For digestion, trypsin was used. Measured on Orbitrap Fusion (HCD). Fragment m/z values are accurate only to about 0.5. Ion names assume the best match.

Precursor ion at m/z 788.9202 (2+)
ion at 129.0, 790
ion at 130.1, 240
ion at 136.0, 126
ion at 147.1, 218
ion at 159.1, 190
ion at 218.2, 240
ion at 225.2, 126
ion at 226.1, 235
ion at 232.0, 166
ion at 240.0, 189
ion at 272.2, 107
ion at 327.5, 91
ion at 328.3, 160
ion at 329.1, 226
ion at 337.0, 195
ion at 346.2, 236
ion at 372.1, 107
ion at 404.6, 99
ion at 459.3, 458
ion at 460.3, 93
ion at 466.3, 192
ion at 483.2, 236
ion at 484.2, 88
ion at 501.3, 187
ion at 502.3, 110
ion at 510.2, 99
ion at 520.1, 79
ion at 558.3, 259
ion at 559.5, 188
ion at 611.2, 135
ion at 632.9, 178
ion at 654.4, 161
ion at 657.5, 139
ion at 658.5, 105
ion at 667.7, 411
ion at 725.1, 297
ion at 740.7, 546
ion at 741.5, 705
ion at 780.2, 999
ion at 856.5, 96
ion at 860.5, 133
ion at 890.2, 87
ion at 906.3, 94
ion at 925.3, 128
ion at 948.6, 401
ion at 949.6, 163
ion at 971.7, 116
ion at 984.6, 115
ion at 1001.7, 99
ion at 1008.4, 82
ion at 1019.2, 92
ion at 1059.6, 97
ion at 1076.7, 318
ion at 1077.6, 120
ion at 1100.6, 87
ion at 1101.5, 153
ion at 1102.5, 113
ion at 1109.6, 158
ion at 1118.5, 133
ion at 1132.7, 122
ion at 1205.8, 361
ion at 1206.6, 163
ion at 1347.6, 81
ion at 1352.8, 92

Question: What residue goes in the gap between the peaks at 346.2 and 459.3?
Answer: Here the gap is 113.1, a match for leucine or isoleucine (L/I) with its residue mass of 113.1.

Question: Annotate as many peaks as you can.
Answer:
780.2: p-18^2+
129.0: y1-18
459.3: y4
667.7: y11^2+
948.6: y8
1205.8: y10
1076.7: y9
558.3: y5
218.2: y2
346.2: y3
483.2: b4-18
226.1: b2-18
329.1: y3-17 or y6^2+
147.1: y1
501.3: b4
949.6: y8 M+1
1206.6: y10 M+1
328.3: y3-18
1101.5: b9-17
657.5: y6
611.2: b5-18
1118.5: b9
136.0: Imm-Y
1077.6: y9 M+1
1102.5: b9-17 M+1
372.1: b3
510.2: b8^2+
1059.6: y9-17
460.3: y4 M+1
1100.6: b9-18

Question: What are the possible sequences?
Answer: ENKEQYQVVIQAK
Posterior probability: 99%

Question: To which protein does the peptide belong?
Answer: Cadherin-10 (Cdh10, P70408), residues 228 to 240; number of other genes with the same peptide: 1.

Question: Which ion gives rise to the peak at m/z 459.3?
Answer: Ion: y4. m/z: 459.3. Corresponds to the last 4 residues (IQAK), charge 1+.